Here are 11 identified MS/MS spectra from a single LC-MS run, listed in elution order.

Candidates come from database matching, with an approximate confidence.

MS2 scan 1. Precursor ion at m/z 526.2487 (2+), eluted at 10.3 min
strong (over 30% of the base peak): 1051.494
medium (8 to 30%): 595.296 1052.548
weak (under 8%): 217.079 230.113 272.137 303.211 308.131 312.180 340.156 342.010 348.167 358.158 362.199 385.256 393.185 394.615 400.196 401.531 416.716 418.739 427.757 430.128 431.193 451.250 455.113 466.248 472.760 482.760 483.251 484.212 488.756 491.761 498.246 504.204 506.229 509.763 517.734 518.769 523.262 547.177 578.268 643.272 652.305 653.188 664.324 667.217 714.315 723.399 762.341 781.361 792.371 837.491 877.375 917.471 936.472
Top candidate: DRQENAYR (0.90)
Labelled peaks:
523.262  y4
652.305  y5 +E
936.472  y7 +RQ
272.137  b2 +DR
400.196  b3 +Q
643.272  b5 +EN
714.315  b6 +A
877.375  b7 +Y
506.229  y4-NH3
762.341  y6-H2O
517.734  precursor-NH3²⁺
1051.494  precursor

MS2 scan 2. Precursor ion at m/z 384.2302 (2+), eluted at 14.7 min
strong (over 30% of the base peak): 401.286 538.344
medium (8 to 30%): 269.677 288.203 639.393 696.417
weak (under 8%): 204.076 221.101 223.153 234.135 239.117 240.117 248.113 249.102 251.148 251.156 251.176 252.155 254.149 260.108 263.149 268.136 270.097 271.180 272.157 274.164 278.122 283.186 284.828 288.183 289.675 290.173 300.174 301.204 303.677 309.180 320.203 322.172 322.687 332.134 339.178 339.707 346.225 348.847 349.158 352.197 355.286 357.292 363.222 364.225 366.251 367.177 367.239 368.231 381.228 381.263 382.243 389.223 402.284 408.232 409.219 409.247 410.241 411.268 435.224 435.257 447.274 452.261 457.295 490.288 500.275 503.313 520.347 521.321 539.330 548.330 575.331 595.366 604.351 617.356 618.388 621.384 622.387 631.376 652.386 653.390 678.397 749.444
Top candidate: AGTHLIR (0.99)
Labelled peaks:
288.203  y2 +IR
401.286  y3 +L
538.344  y4 +H
269.677  y4²⁺
639.393  y5 +T
320.203  y5²⁺
696.417  y6 +G
367.177  b4
271.180  y2-NH3
521.321  y4-NH3
621.384  y5-H2O
678.397  y6-H2O
339.707  y6-H2O²⁺
349.158  b4-H2O
575.331  b6-H2O
339.178  a4
251.148  int(HL)
352.197  int(THL)
409.219  int(GTHL)

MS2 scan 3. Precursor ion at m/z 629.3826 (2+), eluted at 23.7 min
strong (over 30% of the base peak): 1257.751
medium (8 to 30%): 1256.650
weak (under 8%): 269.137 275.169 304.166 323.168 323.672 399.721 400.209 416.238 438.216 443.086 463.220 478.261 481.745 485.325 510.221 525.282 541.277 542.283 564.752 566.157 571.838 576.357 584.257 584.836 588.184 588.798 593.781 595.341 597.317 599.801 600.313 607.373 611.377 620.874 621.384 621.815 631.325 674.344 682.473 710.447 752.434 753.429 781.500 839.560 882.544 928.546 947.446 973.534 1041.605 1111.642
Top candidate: VIREIVATTGAK (0.90)
Labelled peaks:
275.169  y3 +GAK
611.377  b5
710.447  b6 +V
781.500  b7 +A
882.544  b8 +T
1111.642  b11 +TGA
620.874  precursor-NH3²⁺
1257.751  precursor

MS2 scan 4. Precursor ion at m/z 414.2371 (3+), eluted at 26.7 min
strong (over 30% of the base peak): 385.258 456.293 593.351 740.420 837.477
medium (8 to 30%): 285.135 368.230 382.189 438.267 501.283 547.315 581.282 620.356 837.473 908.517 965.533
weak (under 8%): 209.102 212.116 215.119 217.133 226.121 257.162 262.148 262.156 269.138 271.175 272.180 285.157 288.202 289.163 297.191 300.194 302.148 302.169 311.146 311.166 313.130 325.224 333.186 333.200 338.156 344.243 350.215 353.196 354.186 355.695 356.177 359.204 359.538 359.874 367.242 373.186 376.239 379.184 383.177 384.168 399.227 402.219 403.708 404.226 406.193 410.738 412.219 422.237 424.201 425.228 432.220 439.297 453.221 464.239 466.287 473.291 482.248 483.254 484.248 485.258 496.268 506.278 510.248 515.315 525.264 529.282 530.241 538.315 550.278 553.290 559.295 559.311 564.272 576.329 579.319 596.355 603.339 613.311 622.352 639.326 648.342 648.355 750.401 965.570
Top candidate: FKGAPFHAPLR (0.99)
Labelled peaks:
288.202  y2 +LR
385.258  y3 +P
456.293  y4 +A
593.351  y5 +H
740.420  y6 +F
837.473  y7 +P
908.517  y8 +A
965.533  y9 +G
547.315  y10²⁺ +K
333.186  b3 +FKG
404.226  b4 +A
501.283  b5 +P
648.355  b6 +F
271.175  y2-NH3
367.242  y3-H2O
368.230  y3-NH3
576.329  y5-NH3
484.248  b5-NH3
473.291  a5
620.356  a6
209.102  int(HA)
226.121  int(GAP)
257.162  int(KGA)
285.135  int(FH)
373.186  int(GAPF)
382.189  int(PFH)
453.221  int(APFH)
550.278  int(PFHAP)

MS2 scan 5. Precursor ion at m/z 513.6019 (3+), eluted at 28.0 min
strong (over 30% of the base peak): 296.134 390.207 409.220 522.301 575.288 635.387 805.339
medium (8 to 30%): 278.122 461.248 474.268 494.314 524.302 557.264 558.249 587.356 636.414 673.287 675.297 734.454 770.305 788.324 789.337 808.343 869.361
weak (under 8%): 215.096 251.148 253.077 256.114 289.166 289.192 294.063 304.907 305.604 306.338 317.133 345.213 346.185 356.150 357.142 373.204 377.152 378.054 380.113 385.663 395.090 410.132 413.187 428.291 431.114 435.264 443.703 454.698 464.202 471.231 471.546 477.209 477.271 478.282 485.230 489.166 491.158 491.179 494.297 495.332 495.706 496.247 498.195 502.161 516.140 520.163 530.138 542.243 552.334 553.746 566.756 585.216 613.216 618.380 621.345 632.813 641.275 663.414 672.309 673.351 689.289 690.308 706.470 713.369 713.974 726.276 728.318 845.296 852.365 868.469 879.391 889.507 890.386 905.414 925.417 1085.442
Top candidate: SAHILIVDDNATNR (0.99)
Labelled peaks:
289.166  y2 +NR
390.207  y3 +T
461.248  y4 +A
575.288  y5 +N
690.308  y6 +D
805.339  y7 +D
296.134  b3 +SAH
409.220  b4 +I
522.301  b5 +L
635.387  b6 +I
734.454  b7 +V
672.309  y6-H2O
673.287  y6-NH3
788.324  y7-NH3
443.703  y8-H2O²⁺
278.122  b3-H2O
251.148  int(HI)

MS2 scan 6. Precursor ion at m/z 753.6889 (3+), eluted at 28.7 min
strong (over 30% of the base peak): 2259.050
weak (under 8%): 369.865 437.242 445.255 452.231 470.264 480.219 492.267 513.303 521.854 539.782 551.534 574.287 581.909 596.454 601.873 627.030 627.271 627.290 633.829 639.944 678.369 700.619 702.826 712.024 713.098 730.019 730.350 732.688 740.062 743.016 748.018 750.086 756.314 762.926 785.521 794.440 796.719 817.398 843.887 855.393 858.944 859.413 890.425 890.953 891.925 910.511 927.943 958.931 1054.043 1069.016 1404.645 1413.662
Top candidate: AAAEHFIDIRPM[Oxidation]SDDEAAQR (0.90)
Labelled peaks:
445.255  y4
574.287  y5 +E
1404.645  y12
702.826  y12²⁺
890.425  y15²⁺ +FID
958.931  y16²⁺ +H
480.219  b5
627.290  b6 +F
855.393  b8 +ID
748.018  precursor-NH3³⁺

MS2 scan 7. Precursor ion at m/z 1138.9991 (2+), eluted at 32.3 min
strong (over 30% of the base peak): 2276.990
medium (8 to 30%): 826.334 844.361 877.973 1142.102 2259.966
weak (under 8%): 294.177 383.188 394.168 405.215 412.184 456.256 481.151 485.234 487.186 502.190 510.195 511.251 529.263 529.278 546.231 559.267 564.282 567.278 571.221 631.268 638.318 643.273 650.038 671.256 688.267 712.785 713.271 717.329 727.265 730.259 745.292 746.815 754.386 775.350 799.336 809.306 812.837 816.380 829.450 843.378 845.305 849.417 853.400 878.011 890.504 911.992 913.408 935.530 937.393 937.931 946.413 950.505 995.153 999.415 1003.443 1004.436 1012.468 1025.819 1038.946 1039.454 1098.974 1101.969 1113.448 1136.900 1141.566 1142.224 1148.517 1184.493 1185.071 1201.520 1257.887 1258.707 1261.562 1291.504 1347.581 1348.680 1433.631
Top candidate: NSADWNGVTANAYAGM[Oxidation]AYEQK (0.90)
Labelled peaks:
567.278  y4
638.318  y5 +A
913.408  y8 +AGM[Oxidation]
1261.562  y11 +NAY
631.268  y11²⁺
1433.631  y13 +TA
717.329  y13²⁺
688.267  b6
745.292  b7 +G
844.361  b8 +V
1201.520  b12
849.417  y8-CH4SO
1012.468  y9-CH4SO
843.378  y16-H2O²⁺
826.334  b8-H2O
999.415  b10-NH3
1113.448  b11-NH3
1184.493  b12-NH3
1347.581  b13-NH3
2276.990  precursor

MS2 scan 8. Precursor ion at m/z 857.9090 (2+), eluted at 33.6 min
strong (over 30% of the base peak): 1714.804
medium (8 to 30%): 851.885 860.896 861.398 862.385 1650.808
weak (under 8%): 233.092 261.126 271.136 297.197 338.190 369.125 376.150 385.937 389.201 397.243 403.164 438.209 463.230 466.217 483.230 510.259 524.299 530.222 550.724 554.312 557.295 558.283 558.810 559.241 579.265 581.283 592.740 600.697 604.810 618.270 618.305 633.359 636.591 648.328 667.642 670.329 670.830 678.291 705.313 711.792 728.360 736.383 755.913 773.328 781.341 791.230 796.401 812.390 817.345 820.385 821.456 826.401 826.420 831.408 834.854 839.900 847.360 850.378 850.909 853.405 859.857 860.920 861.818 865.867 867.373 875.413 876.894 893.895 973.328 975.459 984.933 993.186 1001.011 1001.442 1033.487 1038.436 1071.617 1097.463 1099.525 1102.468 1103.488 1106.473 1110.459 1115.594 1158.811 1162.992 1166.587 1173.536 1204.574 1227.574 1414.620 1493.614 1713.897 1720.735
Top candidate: M[Oxidation]LDLQPHPEGGWYR (0.90)
Labelled peaks:
581.283  y4
1001.442  y8
670.329  y11²⁺ +LQP
261.126  b2 +M[Oxidation]L
376.150  b3 +D
847.360  y7-NH3
466.217  b8-NH3²⁺
1173.536  b11-H2O
1714.804  precursor
670.830  y11²⁺ 13C

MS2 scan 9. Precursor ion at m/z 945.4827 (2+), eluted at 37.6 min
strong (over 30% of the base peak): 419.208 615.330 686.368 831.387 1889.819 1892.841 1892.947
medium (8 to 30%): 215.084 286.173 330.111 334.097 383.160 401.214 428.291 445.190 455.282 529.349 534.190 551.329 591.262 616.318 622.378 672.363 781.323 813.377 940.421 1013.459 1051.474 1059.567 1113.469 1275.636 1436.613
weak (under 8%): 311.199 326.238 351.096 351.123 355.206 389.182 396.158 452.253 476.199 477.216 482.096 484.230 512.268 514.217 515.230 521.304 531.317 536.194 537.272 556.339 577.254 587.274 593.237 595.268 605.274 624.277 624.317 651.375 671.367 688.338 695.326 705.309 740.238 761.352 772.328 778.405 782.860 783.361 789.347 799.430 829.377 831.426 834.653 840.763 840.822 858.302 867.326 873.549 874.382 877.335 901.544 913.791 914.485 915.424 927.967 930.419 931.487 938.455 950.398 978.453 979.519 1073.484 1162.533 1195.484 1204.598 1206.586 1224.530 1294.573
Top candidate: IIVETDC[Carbamidomethyl]PYLAPVPM[Oxidation]R (0.99)
Labelled peaks:
419.208  y3 +PM[Oxidation]R
615.330  y5 +PV
686.368  y6 +A
1059.567  y9 +PYL
782.860  y13²⁺
326.238  b3 +IIV
455.282  b4 +E
556.339  b5 +T
671.367  b6 +D
831.387  b7 +C[Carbamidomethyl]
1204.598  b10 +PYL
1275.636  b11 +A
551.329  y5-CH4SO
813.377  b7-H2O
1073.484  b9-H2O
783.361  y13²⁺ 13C

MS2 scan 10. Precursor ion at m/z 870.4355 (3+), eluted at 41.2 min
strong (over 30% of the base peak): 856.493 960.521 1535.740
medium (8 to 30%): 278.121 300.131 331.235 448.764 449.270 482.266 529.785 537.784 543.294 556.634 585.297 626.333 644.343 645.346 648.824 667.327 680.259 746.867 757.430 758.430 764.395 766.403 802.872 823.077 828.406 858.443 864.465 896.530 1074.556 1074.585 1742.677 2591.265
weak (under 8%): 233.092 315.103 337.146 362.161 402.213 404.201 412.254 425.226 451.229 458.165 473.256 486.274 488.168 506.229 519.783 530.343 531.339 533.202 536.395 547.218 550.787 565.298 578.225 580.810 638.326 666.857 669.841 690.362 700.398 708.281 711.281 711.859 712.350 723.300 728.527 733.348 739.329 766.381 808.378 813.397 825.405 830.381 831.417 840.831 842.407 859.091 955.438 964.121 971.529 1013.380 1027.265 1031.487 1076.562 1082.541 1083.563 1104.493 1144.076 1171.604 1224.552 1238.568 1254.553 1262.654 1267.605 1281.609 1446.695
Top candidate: IPGGAFTLVDESYNANPVSM[Oxidation]QAALK (0.90)
Labelled peaks:
331.235  y3 +ALK
764.395  y7
960.521  y9 +PV
1074.556  y10 +N
537.784  y10²⁺
711.859  y13²⁺ +YNA
543.294  b6
644.343  b7 +T
757.430  b8 +L
856.493  b9 +V
971.529  b10 +D
1535.740  b15
700.398  y7-CH4SO
746.867  y14-NH3²⁺
626.333  b7-H2O
1082.541  b11-H2O
1446.695  b14-H2O
300.131  int(NAN)

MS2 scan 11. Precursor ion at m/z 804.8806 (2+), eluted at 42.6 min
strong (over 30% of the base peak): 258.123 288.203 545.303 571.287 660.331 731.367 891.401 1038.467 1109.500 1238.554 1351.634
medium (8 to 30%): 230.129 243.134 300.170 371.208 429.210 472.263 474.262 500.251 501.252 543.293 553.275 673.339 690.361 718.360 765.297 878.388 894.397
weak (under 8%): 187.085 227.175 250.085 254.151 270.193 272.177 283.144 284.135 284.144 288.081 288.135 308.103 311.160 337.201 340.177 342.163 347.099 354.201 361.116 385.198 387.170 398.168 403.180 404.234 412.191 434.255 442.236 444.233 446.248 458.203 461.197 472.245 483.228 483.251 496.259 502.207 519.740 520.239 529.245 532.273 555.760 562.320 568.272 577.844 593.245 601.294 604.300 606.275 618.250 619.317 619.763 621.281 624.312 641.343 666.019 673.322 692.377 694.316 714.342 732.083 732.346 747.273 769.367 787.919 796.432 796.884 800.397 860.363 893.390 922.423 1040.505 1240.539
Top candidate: AWLEAFC[Carbamidomethyl]ADAADLR (0.99)
Labelled peaks:
288.203  y2 +LR
474.262  y4 +AD
545.303  y5 +A
660.331  y6 +D
731.367  y7 +A
891.401  y8 +C[Carbamidomethyl]
1038.467  y9 +F
519.740  y9²⁺
1109.500  y10 +A
1238.554  y11 +E
1351.634  y12 +L
769.367  y13²⁺ +W
258.123  b2 +AW
371.208  b3 +L
500.251  b4 +E
571.287  b5 +A
718.360  b6 +F
878.388  b7 +C[Carbamidomethyl]
270.193  y2-H2O
714.342  y7-NH3
553.275  b5-H2O
230.129  a2
543.293  a5
690.361  a6
243.134  int(LE)
272.177  int(WL-CO)
300.170  int(WL)
520.239  y9²⁺ 13C

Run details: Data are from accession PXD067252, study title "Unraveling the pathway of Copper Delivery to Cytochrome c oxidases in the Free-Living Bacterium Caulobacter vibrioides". In terms of species, the sample is from Caulobacter vibrioides NA1000. Sample details: strain: NA1000; material: whole cells. Proteolysis: trypsin. MS used: timsTOF Pro.